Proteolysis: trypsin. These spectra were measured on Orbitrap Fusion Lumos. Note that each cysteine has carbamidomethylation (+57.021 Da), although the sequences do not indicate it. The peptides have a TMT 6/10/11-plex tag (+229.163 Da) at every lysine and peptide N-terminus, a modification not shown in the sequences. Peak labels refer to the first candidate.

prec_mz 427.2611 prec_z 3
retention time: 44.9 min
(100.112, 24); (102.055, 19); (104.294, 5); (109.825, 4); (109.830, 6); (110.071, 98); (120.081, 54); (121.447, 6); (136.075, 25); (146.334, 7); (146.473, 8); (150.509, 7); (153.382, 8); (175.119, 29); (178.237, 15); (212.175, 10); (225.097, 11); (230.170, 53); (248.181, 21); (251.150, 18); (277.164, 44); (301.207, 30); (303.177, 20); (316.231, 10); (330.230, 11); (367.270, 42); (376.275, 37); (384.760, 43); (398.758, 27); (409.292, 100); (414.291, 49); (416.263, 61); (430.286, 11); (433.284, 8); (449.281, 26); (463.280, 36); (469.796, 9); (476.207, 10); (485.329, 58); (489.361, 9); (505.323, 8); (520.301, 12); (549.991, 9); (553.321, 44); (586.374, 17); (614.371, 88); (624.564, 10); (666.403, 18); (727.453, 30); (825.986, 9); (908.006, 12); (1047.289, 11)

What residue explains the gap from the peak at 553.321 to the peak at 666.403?
That is a gap of 113.082, so it matches leucine or isoleucine (L/I) (residue mass 113.084).

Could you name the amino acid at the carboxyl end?
Arginine [R].

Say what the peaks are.
y1 +R = 175.119 | y2 +Q = 303.177 | y3 +L = 416.263 | y4 +H = 553.321 | y4++ = 277.164 | y5 +L = 666.403 | b1 +A = 301.207 | b2 +L = 414.291 | b3 +A = 485.329 | b4 +E = 614.371 | b5 +L = 727.453 | a4 = 586.374 | int LH = 251.150 | E immonium = 102.055 | H immonium = 110.071 | cleaved tag = 230.170

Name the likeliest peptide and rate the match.
- ALAELHLQR - 0.99

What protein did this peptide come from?
Peroxisomal biogenesis factor 26 (PEX26, A0ABI7YPG0), residues 153 to 161.